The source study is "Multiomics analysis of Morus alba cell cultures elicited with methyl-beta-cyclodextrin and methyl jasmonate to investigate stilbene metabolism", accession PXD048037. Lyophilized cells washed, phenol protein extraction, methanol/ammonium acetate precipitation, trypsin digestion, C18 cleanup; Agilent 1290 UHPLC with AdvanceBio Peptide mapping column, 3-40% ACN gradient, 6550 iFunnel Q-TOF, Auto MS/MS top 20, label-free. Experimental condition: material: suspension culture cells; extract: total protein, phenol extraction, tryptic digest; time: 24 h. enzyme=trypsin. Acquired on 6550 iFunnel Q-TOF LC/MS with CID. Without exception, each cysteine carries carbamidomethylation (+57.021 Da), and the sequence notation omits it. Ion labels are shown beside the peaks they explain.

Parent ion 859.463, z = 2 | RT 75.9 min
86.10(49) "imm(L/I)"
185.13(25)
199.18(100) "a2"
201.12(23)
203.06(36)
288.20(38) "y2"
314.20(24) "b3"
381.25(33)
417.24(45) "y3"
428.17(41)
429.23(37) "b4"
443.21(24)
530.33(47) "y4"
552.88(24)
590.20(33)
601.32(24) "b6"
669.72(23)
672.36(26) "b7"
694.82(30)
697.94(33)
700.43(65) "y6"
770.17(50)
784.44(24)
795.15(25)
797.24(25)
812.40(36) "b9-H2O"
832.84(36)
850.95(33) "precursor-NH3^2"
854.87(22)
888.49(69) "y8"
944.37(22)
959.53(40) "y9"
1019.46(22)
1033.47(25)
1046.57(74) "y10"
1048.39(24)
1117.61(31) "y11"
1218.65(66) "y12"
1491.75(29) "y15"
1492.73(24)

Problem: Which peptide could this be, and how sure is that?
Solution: LISDATASAGMGLIELR
ID confidence: near certain
Lower-ranked matches: none

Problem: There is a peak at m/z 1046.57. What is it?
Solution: The signal at m/z 1046.57 is annotated y10: the last 10 residues (SAGMGLIELR), charge 1+.